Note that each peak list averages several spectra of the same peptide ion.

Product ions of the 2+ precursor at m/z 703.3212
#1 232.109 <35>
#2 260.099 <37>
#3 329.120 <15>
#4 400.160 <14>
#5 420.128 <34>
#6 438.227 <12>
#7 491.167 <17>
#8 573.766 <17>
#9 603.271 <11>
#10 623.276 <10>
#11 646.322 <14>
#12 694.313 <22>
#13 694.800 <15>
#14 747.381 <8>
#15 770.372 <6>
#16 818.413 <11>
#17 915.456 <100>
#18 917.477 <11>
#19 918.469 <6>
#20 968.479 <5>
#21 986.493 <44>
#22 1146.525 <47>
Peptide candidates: {"C(+57.02)VC(+57.02)APATHAGSFK": "99%"}
PTMs: carbamidomethylation on C1 and carbamidomethylation on C3
Molecular formula: C59H92N18O18S2
Calculated mass: 1404.6278 Da
Intensity explained: 91%
Bonds covered: 7 of 12
Order not fixed by the main ion series: C1-V2, H8-A9, G10-K13
Ions assigned: y4 = 438.227; y6 = 646.322; y7 = 747.381; y8 = 818.413; y9 = 915.456; y10 = 986.493; y11 = 1146.525; y11++ = 573.766; b2 = 260.099; b3 = 420.128; b4 = 491.167; y10-H2O = 968.479; a2 = 232.109; precursor-H2O++ = 694.313; precursor-NH3++ = 694.800; internal-C(+57.02)AP = 329.120; internal-C(+57.02)APA = 400.160

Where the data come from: This one is from Zea mays. Fragmentation type: CID.